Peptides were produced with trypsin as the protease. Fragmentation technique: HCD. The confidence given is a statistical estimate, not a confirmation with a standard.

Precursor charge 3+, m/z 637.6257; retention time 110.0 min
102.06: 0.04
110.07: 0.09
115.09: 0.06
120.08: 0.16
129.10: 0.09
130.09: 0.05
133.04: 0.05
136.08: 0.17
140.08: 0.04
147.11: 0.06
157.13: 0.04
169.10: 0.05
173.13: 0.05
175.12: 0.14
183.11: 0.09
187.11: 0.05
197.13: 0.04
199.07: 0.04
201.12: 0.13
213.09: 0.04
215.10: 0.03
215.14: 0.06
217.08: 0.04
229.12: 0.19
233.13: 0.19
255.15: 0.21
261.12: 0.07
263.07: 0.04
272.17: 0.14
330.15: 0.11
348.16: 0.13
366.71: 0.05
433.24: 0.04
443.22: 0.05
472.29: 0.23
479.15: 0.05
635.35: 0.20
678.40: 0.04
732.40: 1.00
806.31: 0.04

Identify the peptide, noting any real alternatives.
LDVDTDM[+15.9949]C[+57.0215]NVPYSIPR, 0.99

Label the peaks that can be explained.
y(6)+ 732.40 | y(4)+ 472.29 | y(2)-NH3+ 255.15 | y(5)+ 635.35 | int PY-CO 233.13 | b(2)+ 229.12 | Y immonium 136.08 | y(2)+ 272.17 | y(1)+ 175.12 | a(2)+ 201.12 | int PYS 348.16 | int PYS-H2O 330.15 | int PY 261.12 | int DV-CO 187.11 | y(6)++ 366.71 | int DTDM[+15.9949] 479.15 | C(cam) immonium 133.04 | int DT-H2O 199.07 | int VP 197.13 | int DT 217.08 | int DM[+15.9949] 263.07 | int DV 215.10

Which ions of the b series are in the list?
b2.

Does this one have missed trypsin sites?
No.

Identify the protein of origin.
Hedgehog-interacting protein (HHIP, Q96QV1), residues 395 to 410.